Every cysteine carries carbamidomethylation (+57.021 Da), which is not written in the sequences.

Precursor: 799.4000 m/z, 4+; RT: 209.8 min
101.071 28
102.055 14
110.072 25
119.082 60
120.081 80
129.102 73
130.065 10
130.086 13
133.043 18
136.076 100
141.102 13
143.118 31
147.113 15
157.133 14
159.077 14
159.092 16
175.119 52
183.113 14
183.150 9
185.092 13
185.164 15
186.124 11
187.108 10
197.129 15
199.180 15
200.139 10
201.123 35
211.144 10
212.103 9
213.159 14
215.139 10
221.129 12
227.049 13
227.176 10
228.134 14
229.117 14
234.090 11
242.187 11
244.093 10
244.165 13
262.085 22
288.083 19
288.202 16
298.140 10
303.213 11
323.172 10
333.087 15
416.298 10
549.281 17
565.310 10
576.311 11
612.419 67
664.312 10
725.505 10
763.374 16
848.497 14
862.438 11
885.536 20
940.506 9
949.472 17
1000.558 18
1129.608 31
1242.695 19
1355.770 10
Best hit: TCGDVLDNLKGDCYQVLIEDCIPVLKR with an M+1 precursor
Certainty: fairly confident, 90%
PTMs: only the fixed ones
Chemical formula: C136H225N37O45S3
Calculated mass: 3192.5617 Da
Bonds covered: 11 of 26
From protein: Spermine synthase (SMS, P52788)
Residues whose order the peaks leave open: T1-C2, G3-V16, P23-V24
Assigned peaks:
| m/z | ion |
|---|---|
| 101.071 | imm Q |
| 102.055 | imm E |
| 133.043 | imm C(cam) |
| 136.076 | imm Y |
| 175.119 | y1+ |
| 200.139 | y3-NH3++ |
| 234.090 | a2+ |
| 262.085 | b2+ |
| 303.213 | y2+ |
| 333.087 | CGD internal |
| 416.298 | y3+ |
| 565.310 | y9++ |
| 612.419 | y5+ |
| 725.505 | y6+ |
| 885.536 | y7+ |
| 1000.558 | y8+ |
| 1129.608 | y9+ |
| 1242.695 | y10+ |
| 1355.770 | y11+ |

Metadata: Source organism: Homo sapiens. Recorded for this sample: strain: HUVEC (primary human umbilical vein endothelial cells); material: endothelial cells; extract: cytoplasmic protein fraction; treatment: untreated control; method: Q Exactive, data-dependent acquisition, label-free. Proteins were subjected to digestion with trypsin. MS/MS fragmentation: HCD.